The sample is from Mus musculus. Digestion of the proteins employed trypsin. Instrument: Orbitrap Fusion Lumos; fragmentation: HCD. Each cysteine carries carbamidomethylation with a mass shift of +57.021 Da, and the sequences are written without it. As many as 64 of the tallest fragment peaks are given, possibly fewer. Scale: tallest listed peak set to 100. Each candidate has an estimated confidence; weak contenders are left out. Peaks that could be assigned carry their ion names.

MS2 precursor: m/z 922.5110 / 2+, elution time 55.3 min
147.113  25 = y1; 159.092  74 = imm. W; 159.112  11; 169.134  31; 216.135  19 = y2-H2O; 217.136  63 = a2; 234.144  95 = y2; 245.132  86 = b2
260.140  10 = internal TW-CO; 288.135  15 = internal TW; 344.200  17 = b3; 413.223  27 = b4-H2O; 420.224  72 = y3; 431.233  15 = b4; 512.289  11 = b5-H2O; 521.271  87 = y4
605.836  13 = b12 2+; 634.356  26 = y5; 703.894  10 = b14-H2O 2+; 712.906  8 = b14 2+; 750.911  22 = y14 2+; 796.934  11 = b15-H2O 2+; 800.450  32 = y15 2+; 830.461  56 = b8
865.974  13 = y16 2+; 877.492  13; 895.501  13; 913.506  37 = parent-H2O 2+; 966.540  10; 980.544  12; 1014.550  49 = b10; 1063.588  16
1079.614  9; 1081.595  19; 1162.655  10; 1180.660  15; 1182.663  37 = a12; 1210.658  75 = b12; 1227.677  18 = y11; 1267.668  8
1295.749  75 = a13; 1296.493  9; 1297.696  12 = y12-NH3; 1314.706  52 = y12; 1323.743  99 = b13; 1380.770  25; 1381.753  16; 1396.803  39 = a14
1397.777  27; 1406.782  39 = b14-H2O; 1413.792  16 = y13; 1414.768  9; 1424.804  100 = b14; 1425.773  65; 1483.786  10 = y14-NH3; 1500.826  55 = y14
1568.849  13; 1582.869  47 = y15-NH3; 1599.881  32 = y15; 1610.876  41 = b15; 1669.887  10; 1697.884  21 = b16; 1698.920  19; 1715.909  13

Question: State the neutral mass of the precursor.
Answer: Taking the proton mass 1.00728 off the m/z and then multiplying by 2 gives 1843.007 Da.

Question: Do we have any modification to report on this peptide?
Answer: Nope.

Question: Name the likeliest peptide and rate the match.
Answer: LMVSVSGRPSPVITWSK 99%

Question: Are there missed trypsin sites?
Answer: Zero.

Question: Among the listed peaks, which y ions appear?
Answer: y1, y2, y3, y4, y5, y11, y12, y13, y14, y15 and y16.